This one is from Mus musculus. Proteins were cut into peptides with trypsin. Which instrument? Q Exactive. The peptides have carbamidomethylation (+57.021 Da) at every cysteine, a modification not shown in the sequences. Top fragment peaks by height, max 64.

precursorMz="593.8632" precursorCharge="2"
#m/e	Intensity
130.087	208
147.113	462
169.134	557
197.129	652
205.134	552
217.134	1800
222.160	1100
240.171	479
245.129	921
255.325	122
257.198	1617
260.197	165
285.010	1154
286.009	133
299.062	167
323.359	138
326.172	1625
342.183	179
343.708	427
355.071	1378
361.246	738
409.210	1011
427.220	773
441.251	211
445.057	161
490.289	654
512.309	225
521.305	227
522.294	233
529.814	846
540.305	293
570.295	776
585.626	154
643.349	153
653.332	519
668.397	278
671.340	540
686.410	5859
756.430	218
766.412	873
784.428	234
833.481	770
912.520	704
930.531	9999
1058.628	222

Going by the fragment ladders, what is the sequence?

The precursor sits at m/z 593.8632 with charge 2+, so the neutral mass is 1185.712 Da.

y series, read from the C-terminus, starting from water plus a proton (19.018):
y1 147.113: +128.095 = K
y2 260.197: +113.084 = L/I
y3 361.246: +101.049 = T
y4 490.289: +129.043 = E
y6 686.410: +196.121 = a gap (could be P + V, in either order)
y7 833.481: +147.071 = F
y8 930.531: +97.050 = P
y9 1058.628: +128.097 = K
Delta (MH+ - last y): 128.09 = K

That gives KKPF[196.121]ETLK; these steps do not settle the rest. Read L as L or I.

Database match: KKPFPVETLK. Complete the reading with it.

The gap of 196.121 is PV, calculated 196.121.
The peptide's calculated mass is 1185.712 Da.

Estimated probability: 0.99
Peak identities: y8 (930.53); y6 (686.41); int PF-CO (217.13); int PVE (326.17); b2 (257.20); int PF (245.13); y9++ (529.81); int PFPVE (570.30); int PVET (427.22); y7 (833.48); y3 (361.25); y8-H2O (912.52); y4 (490.29); int PV (197.13); int PV-CO (169.13); int PFPVET (671.34); b2-NH3 (240.17); y1 (147.11); y6++ (343.71); int PVETL (540.31); y6-H2O (668.40); y9-NH3++ (521.31); y9 (1058.63); int PFPV (441.25); y1-NH3 (130.09); int PFP (342.18); y2 (260.20)